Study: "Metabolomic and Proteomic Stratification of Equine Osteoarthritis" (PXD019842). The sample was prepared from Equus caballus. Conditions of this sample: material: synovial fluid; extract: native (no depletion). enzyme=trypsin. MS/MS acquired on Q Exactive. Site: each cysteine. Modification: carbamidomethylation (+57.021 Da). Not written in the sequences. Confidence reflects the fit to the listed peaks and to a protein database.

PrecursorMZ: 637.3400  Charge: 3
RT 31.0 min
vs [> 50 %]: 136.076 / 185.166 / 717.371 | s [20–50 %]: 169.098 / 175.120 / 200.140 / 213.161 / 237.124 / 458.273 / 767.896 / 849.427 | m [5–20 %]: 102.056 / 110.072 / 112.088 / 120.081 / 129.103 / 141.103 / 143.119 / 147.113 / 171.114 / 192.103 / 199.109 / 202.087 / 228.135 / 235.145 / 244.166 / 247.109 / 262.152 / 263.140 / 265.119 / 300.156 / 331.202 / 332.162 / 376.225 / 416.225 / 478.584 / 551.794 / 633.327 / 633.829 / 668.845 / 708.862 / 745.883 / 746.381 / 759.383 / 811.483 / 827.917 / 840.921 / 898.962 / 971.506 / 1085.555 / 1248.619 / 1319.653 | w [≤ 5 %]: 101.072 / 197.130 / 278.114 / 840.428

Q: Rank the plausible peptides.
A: IVYTPAYNCTLRPVSR (confidence 0.99)

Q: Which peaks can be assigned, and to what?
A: 112.088 imm(R-17), 136.076 imm(Y), 141.103 internal PA-28, 169.098 internal PA, 171.114 internal TP-28, 175.120 y1, 185.166 a2, 197.130 internal PV, 199.109 internal TP, 213.161 b2, 235.145 internal VY-28, 237.124 internal YT-28, 247.109 internal YT-18, 262.152 y2, 263.140 internal VY, 265.119 internal YT, 278.114 internal YN, 332.162 internal PAY, 376.225 b3, 458.273 y4, 551.794 y9^2+, 633.327 y10^2+, 633.829 y10^2+ M+1, 668.845 y11^2+, 708.862 y12-17^2+, 717.371 y12^2+, 759.383 y13-17^2+, 767.896 y13^2+, 811.483 y7-17, 840.428 y14-18^2+, 840.921 y14-17^2+, 849.427 y14^2+, 898.962 y15^2+, 971.506 y8-17, 1085.555 y9-17, 1248.619 y10-17, 1319.653 y11-17

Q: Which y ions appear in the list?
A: y1, y2, y4, y9, y10, y11, y12, y13, y14 and y15.